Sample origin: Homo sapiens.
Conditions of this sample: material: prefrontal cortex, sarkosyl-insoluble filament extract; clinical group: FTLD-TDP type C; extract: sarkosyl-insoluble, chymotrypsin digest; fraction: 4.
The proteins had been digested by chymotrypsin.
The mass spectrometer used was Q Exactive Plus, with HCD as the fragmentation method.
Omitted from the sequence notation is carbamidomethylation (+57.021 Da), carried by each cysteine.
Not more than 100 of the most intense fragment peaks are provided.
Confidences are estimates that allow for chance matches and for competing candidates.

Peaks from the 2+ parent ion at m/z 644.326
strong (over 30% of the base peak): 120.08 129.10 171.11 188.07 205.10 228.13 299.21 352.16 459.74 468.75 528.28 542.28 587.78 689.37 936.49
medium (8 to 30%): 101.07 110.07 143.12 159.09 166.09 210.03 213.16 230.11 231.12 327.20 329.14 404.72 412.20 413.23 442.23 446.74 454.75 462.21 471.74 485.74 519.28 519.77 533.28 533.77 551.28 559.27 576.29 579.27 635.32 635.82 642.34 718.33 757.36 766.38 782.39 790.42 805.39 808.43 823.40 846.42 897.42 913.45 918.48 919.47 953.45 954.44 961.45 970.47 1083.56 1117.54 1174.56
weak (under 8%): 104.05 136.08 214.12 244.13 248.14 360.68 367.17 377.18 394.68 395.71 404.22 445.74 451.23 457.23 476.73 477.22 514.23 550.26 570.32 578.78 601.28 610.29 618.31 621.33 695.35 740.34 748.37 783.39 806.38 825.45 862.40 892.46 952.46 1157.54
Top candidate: LGGVDKHTQFW
Estimated confidence: 99%
Mods: none
Molecular formula: C60H86N16O16
Calculated mass: 1286.6408 Da
Explained intensity: 62%
Protein's organism: Homo sapiens
Measured neutral mass: 1286.637 Da
Order not shown by the fragments: H7-T8
Peak annotations: {"y(1)+": 205.10, "y(2)+": 352.16, "y(5)+": 718.33, "y(6)+": 846.42, "y(7)+": 961.45, "y(9)+": 1117.54, "y(9)++": 559.27, "y(10)+": 1174.56, "y(10)++": 587.78, "b(2)+": 171.11, "b(3)+": 228.13, "b(4)+": 327.20, "b(5)+": 442.23, "b(6)+": 570.32, "b(8)+": 808.43, "b(8)++": 404.72, "b(9)+": 936.49, "b(9)++": 468.75, "b(10)+": 1083.56, "b(10)++": 542.28, "y(3)-H2O+": 462.21, "y(9)-H2O++": 550.26, "y(10)-NH3+": 1157.54, "y(10)-H2O++": 578.78, "y(10)-NH3++": 579.27, "b(7)-H2O+": 689.37, "b(8)-H2O+": 790.42, "b(8)-H2O++": 395.71, "b(9)-H2O+": 918.48, "b(9)-NH3+": 919.47, "b(9)-H2O++": 459.74, "b(10)-H2O++": 533.28, "b(10)-NH3++": 533.77, "a(2)+": 143.12, "a(4)+": 299.21, "parent-H2O++": 635.32, "parent-NH3++": 635.82, "internal GGV": 214.12, "internal TQ": 230.11, "internal DK": 244.13, "internal GGVD": 329.14, "internal HTQ": 367.17, "imm(Q)": 101.07, "imm(H)": 110.07, "imm(F)": 120.08, "imm(W)": 159.09}